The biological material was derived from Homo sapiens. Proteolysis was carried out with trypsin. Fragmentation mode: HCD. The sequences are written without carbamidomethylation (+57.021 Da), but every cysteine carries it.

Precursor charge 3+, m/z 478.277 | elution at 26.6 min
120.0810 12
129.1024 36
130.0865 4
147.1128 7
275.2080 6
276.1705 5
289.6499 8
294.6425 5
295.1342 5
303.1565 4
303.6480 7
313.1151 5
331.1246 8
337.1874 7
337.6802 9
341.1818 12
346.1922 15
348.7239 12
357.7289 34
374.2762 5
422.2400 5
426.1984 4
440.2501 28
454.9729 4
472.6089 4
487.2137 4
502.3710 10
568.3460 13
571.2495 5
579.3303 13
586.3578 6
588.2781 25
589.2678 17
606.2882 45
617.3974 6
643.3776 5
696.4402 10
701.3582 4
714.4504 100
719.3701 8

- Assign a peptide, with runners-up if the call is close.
  1) FKDNTIPDKVKK	almost certain

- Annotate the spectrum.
  - 714.45: y6
- 606.29: b5
- 129.10: y1-H2O
- 357.73: y6²⁺
- 440.25: internal-PDKV
- 588.28: b5-H2O
- 589.27: b5-NH3
- 579.33: y10²⁺
- 568.35: internal-PDKVK
- 348.72: y6-H2O²⁺
- 120.08: imm(F)
- 341.18: internal-PDK
- 696.44: y6-H2O
- 502.37: y4
- 331.12: internal-DNT
- 719.37: b6
- 303.65: b5²⁺
- 147.11: y1
- 617.40: y5
- 275.21: y2
- 313.12: internal-DNT-H2O
- 294.64: b5-H2O²⁺
- 643.38: y11²⁺
- 374.28: y3
- 276.17: b2
- 295.13: b5-NH3²⁺
- 130.09: y1-NH3
- 701.36: b6-H2O

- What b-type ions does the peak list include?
  b2, b5 and b6.

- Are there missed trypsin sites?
  Yes, 3: after K2, K9 and K11.

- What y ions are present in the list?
  y1, y2, y3, y4, y5, y6, y10 and y11.

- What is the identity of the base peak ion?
  The peak at m/z 714.4504 is the ion y6, which here means the last 6 residues (PDKVKK), charge 1+.